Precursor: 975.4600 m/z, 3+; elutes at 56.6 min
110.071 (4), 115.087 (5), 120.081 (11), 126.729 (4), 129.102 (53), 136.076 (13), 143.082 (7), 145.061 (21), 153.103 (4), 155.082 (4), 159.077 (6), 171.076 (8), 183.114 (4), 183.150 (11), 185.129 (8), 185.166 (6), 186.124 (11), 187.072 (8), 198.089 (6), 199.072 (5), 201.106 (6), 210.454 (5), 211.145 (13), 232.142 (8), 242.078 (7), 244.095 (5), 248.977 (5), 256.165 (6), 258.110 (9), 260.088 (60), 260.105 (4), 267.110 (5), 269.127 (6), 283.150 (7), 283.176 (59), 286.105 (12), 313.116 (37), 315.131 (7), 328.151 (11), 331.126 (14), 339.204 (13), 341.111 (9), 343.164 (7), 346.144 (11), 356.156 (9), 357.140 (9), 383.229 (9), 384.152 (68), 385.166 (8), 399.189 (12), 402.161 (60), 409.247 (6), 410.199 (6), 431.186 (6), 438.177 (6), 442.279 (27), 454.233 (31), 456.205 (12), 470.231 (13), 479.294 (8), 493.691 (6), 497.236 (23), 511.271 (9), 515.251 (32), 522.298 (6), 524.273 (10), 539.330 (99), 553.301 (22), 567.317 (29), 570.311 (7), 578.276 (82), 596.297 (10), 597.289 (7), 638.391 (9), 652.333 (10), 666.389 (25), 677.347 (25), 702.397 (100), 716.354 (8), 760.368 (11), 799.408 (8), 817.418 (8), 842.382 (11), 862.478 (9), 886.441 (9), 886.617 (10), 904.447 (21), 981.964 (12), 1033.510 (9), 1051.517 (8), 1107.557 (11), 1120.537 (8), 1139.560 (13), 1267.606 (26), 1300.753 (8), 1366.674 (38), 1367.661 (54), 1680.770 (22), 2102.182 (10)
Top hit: GDAAIVDM[+15.9949]VPGKPMC[+57.0215]VESFSDYPPLGR
Estimated probability: 55%
Next best: GDAAIVDMVPGKPM[+15.9949]C[+57.0215]VESFSDYPPLGR 35%
Positional isomers that this scan does not fully resolve.
Measured neutral mass: 2923.358 Da
Matched peaks under the best match:
  120.081 immonium F
  136.076 immonium Y
  145.061 a(2)
  232.142 y(2)
  244.095 b(3)
  256.165 int(AAI)
  258.110 int(DAA)
  283.176 int(PGK)
  315.131 b(4)
  410.199 b(5)-H2O
  442.279 y(4)
  511.271 int(PGKPM)
  522.298 y(5)-NH3
  539.330 y(5)
  702.397 y(6)
  799.408 y(7)-H2O
  817.418 y(7)
  886.441 y(8)-H2O
  904.447 y(8)
  1033.510 y(9)-H2O
  1051.517 y(9)
  1120.537 y(10)-H2O
  1267.606 y(11)
  1366.674 y(12)
  1367.661 y(25)-H2O 2+

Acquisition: Source species: Homo sapiens. The experiment used HCD for fragmentation.